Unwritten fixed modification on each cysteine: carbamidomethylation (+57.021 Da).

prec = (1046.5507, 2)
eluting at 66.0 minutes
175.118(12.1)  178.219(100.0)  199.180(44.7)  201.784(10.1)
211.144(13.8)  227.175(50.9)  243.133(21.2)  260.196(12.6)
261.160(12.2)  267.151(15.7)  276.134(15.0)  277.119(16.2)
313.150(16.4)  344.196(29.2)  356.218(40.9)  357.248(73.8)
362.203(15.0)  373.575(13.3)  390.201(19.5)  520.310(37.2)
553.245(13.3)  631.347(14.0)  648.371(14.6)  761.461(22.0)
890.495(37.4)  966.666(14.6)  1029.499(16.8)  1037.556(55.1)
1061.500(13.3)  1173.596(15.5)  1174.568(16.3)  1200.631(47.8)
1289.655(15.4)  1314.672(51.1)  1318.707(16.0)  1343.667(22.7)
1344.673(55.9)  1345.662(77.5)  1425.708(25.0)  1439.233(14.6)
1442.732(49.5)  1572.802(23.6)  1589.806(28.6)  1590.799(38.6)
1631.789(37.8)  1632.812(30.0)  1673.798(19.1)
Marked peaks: 260.196 y2+ +LK; 357.248 y3+ +P; 520.310 y4+ +Y; 648.371 y5+ +Q; 761.461 y6+ +I; 890.495 y7+ +E; 1037.556 y8+ +F; 1200.631 y9+ +Y; 1314.672 y10+ +N; 1442.732 y11+ +Q; 1589.806 y12+ +F; 227.175 b2+ +LL; 356.218 b3+ +E; 631.347 y5-NH3+; 1425.708 y11-NH3+; 199.180 a2+; 211.144 internal PL; 243.133 internal LE; 276.134 internal FQ; 277.119 internal EF; 390.201 internal LEF; 1590.799 y12+ M+1
Sequence: LLEFFQNYFEIQYPLK 90%
Modified residues: none; Elemental formula: C104H146N20O26; Monoisotopic mass: 2091.0717 Da; Mass error: +7.2 ppm; Matched intensity: 54%; Bonds covered: 13 of 15; Neutral mass: 2091.087 Da

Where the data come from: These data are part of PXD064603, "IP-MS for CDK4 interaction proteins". Sample: Homo sapiens. Conditions of this sample: strain: HEK-293T; material: cells; genotype: Flag empty vector; treatment: anti-Flag immunoprecipitation; time: 48 h after transfection; extract: Flag M2-agarose pull-down, SDS-PAGE. Peptides were generated by digestion with trypsin. Acquisition details: instrument Orbitrap Fusion Lumos, fragmentation HCD.